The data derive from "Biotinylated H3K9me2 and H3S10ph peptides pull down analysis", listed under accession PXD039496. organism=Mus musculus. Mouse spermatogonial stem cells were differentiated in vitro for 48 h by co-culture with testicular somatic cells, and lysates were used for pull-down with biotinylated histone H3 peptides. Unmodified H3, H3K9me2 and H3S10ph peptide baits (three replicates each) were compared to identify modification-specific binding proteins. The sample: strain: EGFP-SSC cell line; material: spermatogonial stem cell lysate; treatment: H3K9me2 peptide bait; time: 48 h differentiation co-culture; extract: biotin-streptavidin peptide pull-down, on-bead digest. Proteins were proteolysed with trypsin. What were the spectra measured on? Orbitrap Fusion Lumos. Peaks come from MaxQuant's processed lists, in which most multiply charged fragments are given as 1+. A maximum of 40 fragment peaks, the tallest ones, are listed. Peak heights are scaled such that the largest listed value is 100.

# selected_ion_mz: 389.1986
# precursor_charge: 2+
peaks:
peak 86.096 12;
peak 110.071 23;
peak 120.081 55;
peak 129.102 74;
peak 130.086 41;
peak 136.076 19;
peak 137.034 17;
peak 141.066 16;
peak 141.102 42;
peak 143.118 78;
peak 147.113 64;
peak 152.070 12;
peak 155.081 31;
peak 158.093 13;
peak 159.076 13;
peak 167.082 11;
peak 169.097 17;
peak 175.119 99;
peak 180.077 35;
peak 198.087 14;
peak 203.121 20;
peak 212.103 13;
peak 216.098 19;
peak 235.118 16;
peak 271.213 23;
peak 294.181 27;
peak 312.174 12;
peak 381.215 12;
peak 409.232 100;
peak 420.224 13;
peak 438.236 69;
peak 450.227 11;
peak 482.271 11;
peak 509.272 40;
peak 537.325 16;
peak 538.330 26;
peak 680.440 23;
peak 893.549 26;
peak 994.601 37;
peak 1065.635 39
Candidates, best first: unassigned
Precursor neutral mass: 776.383 Da